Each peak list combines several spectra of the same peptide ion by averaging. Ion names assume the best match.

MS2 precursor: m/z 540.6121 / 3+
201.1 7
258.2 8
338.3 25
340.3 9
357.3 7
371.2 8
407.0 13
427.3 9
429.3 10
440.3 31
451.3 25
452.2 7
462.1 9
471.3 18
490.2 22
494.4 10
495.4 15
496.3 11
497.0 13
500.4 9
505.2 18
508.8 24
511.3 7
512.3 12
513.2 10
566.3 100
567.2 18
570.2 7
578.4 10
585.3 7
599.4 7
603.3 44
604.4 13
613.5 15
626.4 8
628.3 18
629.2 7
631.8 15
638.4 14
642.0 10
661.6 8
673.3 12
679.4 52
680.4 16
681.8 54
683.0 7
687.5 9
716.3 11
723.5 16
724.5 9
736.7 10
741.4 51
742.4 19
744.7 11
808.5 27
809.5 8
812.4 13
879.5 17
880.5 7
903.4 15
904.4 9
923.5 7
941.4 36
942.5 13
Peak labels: {"338.3": "y2 +YR", "451.3": "y3 +I", "566.3": "y4 +D", "679.4": "y5 +L", "340.3": "y5^2", "808.5": "y6 +E", "879.5": "y7 +A", "440.3": "y7^2", "497.0": "y8^2 +I", "638.4": "y10^2 +PW", "681.8": "y11^2 +S", "258.2": "b2 +AW", "628.3": "b5 +SPW", "741.4": "b6 +I", "371.2": "b6^2", "812.4": "b7 +A", "407.0": "b7^2", "941.4": "b8 +E", "471.3": "b8^2", "585.3": "b10^2 +LD", "642.0": "b11^2 +I", "723.5": "b12^2 +Y", "923.5": "b8-H2O", "452.2": "y3 13C", "567.2": "y4 13C", "629.2": "b5 13C", "680.4": "y5 13C", "742.4": "b6 13C", "809.5": "y6 13C", "880.5": "y7 13C", "942.5": "b8 13C"}
Possible sequences:
1) AWSPWIAELDIYR - 99%
Modified residues: none
Matched intensity: 63%

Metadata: In terms of species, the sample is from Escherichia coli. Ion dissociation was performed by CID. Fragments were measured at unit resolution, so match them within 0.5 m/z.